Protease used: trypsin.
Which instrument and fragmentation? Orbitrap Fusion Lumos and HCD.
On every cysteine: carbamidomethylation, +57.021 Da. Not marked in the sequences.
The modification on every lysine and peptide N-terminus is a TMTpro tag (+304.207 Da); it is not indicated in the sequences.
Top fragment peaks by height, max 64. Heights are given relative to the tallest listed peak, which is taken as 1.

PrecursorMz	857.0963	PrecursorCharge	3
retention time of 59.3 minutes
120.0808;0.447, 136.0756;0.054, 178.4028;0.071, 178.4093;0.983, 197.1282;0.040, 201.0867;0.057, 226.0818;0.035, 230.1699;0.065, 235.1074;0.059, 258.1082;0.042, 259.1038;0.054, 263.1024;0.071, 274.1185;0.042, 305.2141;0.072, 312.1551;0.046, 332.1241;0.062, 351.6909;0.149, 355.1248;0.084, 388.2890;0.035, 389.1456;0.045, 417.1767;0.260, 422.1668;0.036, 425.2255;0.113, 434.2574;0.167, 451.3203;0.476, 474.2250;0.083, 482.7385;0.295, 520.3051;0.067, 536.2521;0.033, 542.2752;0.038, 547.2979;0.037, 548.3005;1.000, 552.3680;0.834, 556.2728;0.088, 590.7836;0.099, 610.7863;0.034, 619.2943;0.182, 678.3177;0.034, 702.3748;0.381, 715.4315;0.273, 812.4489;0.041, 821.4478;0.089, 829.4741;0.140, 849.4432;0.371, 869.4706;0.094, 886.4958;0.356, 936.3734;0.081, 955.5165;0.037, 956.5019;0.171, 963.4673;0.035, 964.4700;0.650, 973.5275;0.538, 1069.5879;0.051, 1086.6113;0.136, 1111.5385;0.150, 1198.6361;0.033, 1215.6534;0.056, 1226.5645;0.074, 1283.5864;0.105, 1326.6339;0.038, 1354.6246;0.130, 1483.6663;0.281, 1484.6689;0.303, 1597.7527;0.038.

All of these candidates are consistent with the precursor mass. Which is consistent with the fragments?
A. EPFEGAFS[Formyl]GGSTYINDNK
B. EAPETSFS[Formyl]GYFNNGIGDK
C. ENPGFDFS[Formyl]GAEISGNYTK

Option: C; peptide: ENPGFDFS[Formyl]GAEISGNYTK. Matched b and y ions stand at 2 for A, 2 for B and 18 for C.

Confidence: fairly high
Matched peaks: b(2) = 548.3005; y(2) = 552.3680; b(6) = 964.4700; y(6) = 973.5275; y(1) = 451.3203; Imm-F = 120.0808; b(4) = 702.3748; b(5) = 849.4432; y(5) = 886.4958; b(11) isotope = 1484.6689; b(11) = 1483.6663; y(3) = 715.4315; int PGFD = 417.1767; y(6)-NH3 = 956.5019; b(1) = 434.2574; b(7) = 1111.5385; y(4) = 829.4741; y(7) = 1086.6113; b(10) = 1354.6246; b(9) = 1283.5864; y(5)-NH3 = 869.4706; a(5) = 821.4478; b(8) = 1226.5645; intact tag = 305.2141; int FD = 263.1024; a(2) = 520.3051; int FD-CO = 235.1074; int AE = 201.0867; y(8) = 1215.6534; int SGN = 259.1038; Imm-Y = 136.0756; y(7)-NH3 = 1069.5879; int GAE = 258.1082; y(4)-NH3 = 812.4489; a(10) = 1326.6339; y(6)-H2O = 955.5165; int SGNY = 422.1668; y(8)-NH3 = 1198.6361